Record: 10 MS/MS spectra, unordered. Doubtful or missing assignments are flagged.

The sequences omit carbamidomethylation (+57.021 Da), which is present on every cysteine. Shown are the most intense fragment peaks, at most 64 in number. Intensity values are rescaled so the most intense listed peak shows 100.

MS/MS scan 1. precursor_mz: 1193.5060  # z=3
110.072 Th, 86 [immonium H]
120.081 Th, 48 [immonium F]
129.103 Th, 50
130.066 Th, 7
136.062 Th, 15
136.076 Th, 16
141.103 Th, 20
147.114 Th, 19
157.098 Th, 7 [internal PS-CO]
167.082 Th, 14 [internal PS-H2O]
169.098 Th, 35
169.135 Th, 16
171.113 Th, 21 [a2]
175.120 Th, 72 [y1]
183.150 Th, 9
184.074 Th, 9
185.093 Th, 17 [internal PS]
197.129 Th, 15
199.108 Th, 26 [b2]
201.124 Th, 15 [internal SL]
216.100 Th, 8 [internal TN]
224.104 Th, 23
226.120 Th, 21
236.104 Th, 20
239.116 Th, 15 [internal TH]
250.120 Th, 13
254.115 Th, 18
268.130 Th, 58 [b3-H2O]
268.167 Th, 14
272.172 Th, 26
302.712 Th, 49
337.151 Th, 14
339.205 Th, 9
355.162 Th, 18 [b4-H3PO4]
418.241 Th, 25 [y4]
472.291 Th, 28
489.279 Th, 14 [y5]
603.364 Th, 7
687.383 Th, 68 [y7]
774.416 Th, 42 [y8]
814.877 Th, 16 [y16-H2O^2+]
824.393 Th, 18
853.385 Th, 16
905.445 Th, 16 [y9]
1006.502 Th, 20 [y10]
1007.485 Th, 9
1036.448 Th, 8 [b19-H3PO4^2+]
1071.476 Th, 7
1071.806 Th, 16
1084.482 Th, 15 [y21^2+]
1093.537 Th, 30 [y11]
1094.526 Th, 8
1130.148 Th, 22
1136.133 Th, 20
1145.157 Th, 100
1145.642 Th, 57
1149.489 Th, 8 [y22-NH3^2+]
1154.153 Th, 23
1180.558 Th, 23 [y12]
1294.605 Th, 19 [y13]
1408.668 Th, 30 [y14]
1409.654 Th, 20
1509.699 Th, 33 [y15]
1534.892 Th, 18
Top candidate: TPSS(+79.97)PSLNHDFFSDMSTHTNNSSTMSPTAGSVR picked at isotope +1 (low); else TPS(+79.97)SPSLNHDFFSDMSTHTNNSSTMSPTAGSVR picked at isotope +1 (very low); else TPSSPS(+79.97)LNHDFFSDMSTHTNNSSTMSPTAGSVR picked at isotope +1 (very low)
These differ only in where the modification sits.

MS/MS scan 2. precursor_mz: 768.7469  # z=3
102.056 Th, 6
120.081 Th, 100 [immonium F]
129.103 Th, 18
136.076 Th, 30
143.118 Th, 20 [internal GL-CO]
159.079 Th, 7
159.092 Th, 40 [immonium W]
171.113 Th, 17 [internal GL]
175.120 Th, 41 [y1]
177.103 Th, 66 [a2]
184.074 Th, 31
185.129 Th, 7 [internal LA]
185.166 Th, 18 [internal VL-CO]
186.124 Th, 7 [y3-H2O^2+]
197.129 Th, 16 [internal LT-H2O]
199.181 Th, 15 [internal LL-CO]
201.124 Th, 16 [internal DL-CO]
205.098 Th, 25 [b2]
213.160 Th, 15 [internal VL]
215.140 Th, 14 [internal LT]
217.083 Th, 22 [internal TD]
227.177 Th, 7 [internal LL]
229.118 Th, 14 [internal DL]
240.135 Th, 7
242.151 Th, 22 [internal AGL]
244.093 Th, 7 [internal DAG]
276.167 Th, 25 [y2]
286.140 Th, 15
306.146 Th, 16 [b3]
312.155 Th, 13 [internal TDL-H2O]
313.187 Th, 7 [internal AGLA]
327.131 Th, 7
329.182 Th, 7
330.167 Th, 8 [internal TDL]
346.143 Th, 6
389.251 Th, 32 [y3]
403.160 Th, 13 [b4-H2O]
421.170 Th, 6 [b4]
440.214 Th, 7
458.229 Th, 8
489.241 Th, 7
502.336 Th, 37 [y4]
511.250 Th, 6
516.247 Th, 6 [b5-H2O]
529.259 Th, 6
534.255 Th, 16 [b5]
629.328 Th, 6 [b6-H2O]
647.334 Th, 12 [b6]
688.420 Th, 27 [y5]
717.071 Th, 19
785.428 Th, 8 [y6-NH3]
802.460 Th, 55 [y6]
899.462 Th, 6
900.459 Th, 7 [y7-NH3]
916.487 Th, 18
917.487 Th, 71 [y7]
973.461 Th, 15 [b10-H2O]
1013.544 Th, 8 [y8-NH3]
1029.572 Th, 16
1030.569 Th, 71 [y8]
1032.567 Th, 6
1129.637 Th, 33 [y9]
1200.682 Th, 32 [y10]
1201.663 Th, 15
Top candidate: GFTDLLTDAGLAVLN(+0.98)NWLLTR (high)

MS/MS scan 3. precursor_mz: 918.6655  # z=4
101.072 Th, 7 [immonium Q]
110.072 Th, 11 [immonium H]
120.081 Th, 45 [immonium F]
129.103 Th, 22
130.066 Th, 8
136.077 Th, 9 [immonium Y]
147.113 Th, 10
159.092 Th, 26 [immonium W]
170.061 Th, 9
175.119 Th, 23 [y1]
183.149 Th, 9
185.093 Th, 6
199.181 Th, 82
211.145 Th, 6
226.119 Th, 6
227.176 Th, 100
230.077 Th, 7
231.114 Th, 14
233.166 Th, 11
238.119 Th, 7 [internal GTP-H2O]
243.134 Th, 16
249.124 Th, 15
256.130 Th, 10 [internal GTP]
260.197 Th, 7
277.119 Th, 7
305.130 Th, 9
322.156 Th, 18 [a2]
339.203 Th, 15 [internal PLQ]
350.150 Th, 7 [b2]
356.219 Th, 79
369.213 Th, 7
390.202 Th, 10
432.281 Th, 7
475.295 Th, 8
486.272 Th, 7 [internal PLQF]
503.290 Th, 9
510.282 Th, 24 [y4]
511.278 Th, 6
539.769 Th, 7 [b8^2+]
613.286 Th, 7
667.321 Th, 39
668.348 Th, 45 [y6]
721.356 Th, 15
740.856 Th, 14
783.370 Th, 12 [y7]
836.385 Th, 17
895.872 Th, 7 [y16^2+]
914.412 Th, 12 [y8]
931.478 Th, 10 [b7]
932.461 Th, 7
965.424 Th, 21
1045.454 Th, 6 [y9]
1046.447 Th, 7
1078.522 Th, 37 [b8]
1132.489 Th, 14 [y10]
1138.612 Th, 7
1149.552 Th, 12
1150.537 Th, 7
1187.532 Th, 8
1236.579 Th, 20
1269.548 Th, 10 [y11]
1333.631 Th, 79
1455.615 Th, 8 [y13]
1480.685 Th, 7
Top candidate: WYDKPLQFIVNDNGTSGFMGEHSMMDGTPTHR picked at isotope +3 (low); else WYDKPLQFIVNDN(+0.98)GTSGFMGEHSMMDGTPTHR picked at isotope +2 (very low); else WYDKPLQFIVN(+0.98)DNGTSGFMGEHSMMDGTPTHR picked at isotope +2 (very low)
A deamidated peptide is hard to tell from a heavier isotope of the unmodified one.

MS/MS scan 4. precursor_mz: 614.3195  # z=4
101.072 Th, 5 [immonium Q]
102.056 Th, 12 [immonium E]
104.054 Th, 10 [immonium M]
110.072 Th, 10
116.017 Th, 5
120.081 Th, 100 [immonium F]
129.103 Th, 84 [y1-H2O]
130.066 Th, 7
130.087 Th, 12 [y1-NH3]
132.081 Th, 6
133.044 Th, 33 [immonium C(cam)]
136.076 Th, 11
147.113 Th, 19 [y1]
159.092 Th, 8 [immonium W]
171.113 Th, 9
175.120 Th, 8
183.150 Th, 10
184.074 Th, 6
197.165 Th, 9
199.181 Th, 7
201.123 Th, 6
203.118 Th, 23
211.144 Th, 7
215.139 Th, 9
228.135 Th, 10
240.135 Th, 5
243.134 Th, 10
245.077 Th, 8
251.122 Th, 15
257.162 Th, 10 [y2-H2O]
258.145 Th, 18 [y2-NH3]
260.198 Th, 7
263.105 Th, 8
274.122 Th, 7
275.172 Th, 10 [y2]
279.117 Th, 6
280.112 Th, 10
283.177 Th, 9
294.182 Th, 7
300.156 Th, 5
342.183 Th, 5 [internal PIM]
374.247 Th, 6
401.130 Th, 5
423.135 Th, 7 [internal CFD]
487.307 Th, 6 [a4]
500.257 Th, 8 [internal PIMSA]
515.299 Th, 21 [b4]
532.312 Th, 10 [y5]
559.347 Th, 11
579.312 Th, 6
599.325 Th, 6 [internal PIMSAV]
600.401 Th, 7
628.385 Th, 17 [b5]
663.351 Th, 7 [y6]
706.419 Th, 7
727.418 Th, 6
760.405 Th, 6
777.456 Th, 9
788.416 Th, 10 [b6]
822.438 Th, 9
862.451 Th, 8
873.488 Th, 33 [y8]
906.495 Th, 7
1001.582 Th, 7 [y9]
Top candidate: KWSILCFDESSVKPIMSAVQK picked at isotope +1 (high)

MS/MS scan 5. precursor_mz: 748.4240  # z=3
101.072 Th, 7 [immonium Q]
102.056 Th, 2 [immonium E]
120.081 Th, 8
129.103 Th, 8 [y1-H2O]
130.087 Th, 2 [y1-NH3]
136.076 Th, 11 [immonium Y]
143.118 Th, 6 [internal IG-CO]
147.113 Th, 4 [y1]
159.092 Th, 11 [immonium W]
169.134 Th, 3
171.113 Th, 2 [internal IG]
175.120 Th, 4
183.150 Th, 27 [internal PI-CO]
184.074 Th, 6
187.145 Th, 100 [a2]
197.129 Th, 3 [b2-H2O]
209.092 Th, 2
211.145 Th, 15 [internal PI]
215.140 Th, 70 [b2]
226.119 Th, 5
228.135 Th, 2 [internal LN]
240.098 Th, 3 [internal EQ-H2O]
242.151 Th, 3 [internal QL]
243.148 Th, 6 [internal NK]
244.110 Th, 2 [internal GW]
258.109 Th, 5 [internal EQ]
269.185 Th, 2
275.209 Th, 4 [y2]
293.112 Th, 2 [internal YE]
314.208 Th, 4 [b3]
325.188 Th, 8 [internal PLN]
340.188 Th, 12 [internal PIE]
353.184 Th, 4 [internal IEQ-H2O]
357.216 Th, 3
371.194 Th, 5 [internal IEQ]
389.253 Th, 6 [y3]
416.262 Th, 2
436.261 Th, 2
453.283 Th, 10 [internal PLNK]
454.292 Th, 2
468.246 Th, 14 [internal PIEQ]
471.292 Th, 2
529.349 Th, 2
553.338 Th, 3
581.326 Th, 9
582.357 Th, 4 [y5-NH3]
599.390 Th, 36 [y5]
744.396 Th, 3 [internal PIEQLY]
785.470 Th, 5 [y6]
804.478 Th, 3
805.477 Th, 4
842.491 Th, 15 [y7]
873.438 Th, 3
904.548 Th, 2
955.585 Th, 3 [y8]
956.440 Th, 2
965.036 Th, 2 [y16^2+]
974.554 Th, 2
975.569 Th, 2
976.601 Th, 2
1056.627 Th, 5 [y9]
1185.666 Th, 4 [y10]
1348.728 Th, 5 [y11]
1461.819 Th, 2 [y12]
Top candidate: TLVPIEQLYETIGWPLNKK picked at isotope +1 (high)

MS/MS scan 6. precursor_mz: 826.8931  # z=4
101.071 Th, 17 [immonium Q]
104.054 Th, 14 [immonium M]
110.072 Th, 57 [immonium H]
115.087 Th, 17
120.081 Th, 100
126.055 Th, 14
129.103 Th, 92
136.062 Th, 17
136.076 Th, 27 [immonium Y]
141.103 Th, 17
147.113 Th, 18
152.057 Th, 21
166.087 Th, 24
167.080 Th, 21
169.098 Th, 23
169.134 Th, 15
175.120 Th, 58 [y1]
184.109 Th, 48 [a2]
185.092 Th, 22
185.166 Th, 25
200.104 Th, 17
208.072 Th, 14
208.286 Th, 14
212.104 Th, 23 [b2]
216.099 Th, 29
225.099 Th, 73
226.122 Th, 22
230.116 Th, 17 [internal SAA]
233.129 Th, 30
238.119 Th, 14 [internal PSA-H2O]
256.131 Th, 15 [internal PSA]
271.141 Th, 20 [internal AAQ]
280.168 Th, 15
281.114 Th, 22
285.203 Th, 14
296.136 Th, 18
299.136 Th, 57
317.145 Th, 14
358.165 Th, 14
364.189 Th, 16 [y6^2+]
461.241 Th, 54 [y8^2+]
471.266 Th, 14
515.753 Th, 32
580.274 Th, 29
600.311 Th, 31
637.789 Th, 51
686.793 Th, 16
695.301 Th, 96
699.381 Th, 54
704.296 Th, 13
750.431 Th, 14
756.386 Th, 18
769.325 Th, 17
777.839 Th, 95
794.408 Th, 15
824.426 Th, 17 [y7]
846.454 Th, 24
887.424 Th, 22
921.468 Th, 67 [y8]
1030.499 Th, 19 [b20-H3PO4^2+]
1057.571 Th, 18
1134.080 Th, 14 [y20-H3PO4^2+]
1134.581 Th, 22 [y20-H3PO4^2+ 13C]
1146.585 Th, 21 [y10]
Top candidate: NPPSAAQAAMPSLKPYHTQS(+79.97)PQPPHMNVAR picked at isotope +1 (low); else NPPSAAQAAMPS(+79.97)LKPYHTQSPQPPHMNVAR picked at isotope +1 (very low); else NPPSAAQAAMPSLKPYHT(+79.97)QSPQPPHMNVAR picked at isotope +1 (very low)
These differ only in where the modification sits.

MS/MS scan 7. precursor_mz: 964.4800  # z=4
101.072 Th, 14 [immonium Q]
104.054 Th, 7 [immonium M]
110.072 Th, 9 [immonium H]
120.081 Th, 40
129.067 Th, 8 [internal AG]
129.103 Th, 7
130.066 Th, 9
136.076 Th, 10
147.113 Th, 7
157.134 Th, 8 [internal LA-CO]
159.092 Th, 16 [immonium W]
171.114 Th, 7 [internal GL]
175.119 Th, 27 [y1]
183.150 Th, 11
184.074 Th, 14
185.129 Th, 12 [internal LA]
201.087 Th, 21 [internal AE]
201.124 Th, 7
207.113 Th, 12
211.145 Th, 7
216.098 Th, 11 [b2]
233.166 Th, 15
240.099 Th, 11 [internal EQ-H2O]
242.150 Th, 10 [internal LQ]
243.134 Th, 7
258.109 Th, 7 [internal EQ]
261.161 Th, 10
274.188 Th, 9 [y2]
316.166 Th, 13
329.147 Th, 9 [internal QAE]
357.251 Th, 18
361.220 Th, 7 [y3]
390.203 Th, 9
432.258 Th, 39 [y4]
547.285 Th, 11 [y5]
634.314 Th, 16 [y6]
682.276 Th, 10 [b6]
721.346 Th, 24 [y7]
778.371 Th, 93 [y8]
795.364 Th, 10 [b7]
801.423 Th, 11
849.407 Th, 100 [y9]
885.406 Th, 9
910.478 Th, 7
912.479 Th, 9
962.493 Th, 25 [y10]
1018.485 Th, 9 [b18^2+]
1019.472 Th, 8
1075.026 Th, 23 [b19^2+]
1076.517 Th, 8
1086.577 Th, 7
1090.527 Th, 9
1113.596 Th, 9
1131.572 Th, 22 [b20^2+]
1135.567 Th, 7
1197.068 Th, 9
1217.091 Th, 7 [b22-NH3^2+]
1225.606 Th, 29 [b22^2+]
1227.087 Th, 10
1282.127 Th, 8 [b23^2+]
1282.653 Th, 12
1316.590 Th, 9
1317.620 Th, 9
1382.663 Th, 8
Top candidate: SQAEEHLQNNWTSSRPGLLLMGLAEQIAGSSDASVR picked at isotope +2 (fairly high)

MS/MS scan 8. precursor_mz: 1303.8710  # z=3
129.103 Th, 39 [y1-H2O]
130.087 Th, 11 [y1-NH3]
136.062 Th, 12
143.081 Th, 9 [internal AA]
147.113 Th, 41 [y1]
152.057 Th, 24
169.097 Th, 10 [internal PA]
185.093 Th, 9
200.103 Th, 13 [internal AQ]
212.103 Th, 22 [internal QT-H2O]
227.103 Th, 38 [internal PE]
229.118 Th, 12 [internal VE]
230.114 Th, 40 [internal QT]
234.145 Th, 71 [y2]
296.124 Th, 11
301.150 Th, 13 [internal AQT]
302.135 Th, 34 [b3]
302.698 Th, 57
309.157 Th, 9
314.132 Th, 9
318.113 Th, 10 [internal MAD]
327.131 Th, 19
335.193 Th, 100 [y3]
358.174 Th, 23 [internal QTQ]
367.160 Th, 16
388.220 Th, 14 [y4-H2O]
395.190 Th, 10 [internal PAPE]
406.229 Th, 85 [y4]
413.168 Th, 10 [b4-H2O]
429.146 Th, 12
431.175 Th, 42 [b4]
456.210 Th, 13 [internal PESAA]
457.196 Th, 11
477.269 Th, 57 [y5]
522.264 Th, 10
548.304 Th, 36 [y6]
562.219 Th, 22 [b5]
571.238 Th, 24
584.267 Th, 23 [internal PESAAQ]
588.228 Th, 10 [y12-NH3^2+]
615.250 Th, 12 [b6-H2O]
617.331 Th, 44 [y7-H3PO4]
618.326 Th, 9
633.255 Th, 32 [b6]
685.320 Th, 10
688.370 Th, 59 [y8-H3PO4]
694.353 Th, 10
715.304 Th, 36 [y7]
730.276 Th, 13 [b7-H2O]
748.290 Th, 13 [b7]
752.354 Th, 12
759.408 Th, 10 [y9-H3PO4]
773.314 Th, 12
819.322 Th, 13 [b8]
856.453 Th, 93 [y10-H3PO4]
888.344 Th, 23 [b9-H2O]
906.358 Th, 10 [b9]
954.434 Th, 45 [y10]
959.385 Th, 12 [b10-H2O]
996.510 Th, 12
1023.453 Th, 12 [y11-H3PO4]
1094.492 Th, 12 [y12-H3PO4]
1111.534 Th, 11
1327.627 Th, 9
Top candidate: SDVEMADASAAQTPAPESAAQTQQTDDAS(+79.97)PAAS(+79.97)AAATSK picked at isotope +1 (medium); else SDVEMADASAAQT(+79.97)PAPESAAQTQQTDDASPAAS(+79.97)AAATSK picked at isotope +1 (very low)
These differ only in where the modification sits.

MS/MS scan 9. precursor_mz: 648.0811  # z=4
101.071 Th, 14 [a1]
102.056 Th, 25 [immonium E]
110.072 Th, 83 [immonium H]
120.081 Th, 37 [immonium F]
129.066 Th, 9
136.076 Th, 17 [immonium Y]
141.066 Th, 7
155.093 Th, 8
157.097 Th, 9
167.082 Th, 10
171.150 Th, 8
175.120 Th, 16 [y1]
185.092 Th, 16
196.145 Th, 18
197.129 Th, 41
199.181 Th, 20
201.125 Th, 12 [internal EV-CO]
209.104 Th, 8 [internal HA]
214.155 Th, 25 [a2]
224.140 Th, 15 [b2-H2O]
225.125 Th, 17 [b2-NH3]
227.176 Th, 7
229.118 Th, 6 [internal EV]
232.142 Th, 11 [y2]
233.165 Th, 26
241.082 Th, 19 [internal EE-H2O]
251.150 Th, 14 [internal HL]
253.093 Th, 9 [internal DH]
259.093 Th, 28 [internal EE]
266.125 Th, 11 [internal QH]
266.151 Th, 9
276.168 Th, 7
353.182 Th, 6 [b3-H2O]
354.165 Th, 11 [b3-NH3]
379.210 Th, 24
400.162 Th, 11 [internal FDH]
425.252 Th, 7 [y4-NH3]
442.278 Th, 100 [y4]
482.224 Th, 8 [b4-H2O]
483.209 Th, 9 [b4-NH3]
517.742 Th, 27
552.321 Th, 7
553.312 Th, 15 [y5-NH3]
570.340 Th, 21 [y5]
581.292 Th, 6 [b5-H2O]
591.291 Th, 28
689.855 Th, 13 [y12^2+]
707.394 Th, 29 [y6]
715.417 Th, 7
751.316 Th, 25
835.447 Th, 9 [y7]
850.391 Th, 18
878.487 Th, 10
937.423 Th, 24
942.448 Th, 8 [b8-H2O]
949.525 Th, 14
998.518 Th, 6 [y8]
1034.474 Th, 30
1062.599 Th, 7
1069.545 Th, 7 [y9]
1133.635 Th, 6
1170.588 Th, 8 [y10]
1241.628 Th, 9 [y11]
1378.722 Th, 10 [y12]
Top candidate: QLEEVVFDHLHATAYQHQPLGR picked at isotope +1 (high)

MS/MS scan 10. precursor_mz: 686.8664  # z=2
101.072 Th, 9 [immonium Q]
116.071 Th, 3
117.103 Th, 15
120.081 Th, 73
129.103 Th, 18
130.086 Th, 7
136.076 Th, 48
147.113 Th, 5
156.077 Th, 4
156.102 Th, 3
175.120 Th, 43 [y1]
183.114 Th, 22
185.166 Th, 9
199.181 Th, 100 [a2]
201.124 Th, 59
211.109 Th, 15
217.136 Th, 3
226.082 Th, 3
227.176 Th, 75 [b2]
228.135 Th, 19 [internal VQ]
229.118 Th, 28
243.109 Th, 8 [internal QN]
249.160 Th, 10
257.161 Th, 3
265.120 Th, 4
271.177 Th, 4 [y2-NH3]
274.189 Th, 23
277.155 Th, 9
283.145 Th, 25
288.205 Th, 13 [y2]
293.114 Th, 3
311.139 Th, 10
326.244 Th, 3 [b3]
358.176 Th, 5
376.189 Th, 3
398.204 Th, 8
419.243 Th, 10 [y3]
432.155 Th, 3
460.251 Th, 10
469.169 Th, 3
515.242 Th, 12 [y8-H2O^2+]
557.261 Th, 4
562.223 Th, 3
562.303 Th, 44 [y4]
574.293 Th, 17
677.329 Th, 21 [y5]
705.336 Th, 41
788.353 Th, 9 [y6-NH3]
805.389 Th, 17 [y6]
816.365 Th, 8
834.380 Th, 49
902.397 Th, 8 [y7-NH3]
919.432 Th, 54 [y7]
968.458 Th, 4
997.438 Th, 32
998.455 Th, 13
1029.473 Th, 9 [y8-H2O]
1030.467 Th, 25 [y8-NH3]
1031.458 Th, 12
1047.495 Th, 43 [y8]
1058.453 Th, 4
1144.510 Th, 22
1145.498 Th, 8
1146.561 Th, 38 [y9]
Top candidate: LLVQNQDE(+14.02)MIR (fairly high)

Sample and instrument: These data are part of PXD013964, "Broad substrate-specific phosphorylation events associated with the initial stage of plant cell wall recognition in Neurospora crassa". Taxonomy: Neurospora crassa. Protein cleavage by trypsin. These spectra were measured on Q Exactive.